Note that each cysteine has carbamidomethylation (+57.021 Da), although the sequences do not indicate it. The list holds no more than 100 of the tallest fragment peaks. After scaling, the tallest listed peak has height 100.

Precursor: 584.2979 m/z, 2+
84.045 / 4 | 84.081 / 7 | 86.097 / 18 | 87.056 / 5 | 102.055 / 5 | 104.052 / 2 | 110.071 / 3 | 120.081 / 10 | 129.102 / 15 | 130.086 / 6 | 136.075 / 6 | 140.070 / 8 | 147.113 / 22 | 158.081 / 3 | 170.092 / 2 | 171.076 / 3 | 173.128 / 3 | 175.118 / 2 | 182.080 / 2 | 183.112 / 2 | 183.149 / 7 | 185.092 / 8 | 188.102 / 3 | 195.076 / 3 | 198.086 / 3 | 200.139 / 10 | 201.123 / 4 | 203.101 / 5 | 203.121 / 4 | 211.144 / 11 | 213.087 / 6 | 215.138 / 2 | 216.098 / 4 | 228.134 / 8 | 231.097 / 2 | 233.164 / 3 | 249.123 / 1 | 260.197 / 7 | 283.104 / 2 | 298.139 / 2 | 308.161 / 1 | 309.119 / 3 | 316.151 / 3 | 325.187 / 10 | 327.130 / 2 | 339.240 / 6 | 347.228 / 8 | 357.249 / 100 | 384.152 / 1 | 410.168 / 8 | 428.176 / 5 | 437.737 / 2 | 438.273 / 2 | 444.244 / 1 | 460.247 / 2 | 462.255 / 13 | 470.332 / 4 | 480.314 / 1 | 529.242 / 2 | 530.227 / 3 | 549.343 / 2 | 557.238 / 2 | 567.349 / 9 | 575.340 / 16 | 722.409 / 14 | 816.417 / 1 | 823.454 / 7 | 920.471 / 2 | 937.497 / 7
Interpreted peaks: y1 +K = 147.113 | y2 +L = 260.197 | y3 +S = 347.228 | y4 +D = 462.255 | y5 +I = 575.340 | y6 +F = 722.409 | y7 +T = 823.454 | y8 +N = 937.497 | b2 +ET = 231.097 | y1-H2O = 129.102 | y1-NH3 = 130.086 | y4-H2O = 444.244 | y8-NH3 = 920.471 | y8-H2O++ = 460.247 | b2-H2O = 213.087 | b3-H2O = 327.130 | b4-H2O = 428.176 | a1 = 102.055 | a2 = 203.101 | internal IDS-H2O = 298.139 | internal IDS = 316.151 | imm E-H2O = 84.045 | imm K-NH3 = 84.081 | imm L/I = 86.097 | imm N = 87.056 | imm F = 120.081
Interpretation: ETNTFIDSLK (confident)
Modified residues: none; Chemical formula: C51H82N12O19; Theoretical neutral mass: 1166.5819 Da; Explained intensity: 42%; Backbone bonds with an ion: 8 of 9; Order not fixed by the main ion series: E1-T2

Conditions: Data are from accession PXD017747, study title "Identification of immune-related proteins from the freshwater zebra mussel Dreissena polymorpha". Sample: Dreissena polymorpha. The protein sample was treated with trypsin for digestion. MS used: Q Exactive HF.